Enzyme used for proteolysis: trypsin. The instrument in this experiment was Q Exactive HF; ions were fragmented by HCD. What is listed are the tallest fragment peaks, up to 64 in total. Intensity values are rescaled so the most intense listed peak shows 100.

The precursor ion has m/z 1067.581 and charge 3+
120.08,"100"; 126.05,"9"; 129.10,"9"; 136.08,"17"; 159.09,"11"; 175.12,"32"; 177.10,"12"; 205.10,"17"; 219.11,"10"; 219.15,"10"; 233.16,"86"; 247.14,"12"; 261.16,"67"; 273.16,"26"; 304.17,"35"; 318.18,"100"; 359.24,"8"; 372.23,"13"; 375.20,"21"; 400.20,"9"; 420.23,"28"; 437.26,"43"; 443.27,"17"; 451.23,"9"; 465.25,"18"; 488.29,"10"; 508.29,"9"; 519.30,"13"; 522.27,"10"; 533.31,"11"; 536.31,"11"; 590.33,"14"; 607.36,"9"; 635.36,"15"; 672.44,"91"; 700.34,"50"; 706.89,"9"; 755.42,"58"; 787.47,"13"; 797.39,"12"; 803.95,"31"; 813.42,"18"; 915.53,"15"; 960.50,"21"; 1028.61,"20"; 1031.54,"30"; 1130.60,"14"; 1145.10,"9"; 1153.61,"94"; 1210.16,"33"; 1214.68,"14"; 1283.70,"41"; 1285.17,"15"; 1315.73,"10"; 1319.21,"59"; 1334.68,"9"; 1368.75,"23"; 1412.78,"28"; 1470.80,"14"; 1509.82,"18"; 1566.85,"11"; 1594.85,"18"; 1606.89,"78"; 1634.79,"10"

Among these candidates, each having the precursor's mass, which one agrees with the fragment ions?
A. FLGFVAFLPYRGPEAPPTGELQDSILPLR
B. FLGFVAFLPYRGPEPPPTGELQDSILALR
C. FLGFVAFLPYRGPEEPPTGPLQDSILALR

It is B, FLGFVAFLPYRGPEPPPTGELQDSILALR. b and y ions with a match: 15 for A, 25 for B and 19 for C.

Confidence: secure
What each peak is: 120.08 (Imm-F); 136.08 (Imm-Y); 175.12 (y_1); 177.10 (int GF-CO); 205.10 (int GF); 219.11 (int AF); 219.15 (int FV-CO); 233.16 (a_2); 247.14 (int FV); 261.16 (b_2); 304.17 (int GFV); 318.18 (b_3); 359.24 (y_3); 375.20 (int GFVA); 437.26 (a_4); 465.25 (b_4); 607.36 (a_6); 635.36 (b_6); 672.44 (y_6); 700.34 (int PYRGPE); 706.89 (y_13++); 755.42 (y_14++); 787.47 (y_7); 803.95 (y_15++); 915.53 (y_8); 1028.61 (y_9); 1145.10 (y_21-NH3++); 1153.61 (y_21++); 1210.16 (y_22++); 1214.68 (y_11); 1283.70 (y_23++); 1315.73 (y_12); 1319.21 (y_24++); 1368.75 (b_12); 1412.78 (y_13); 1470.80 (y_27++); 1509.82 (y_14); 1566.85 (a_14); 1594.85 (b_14); 1606.89 (y_15)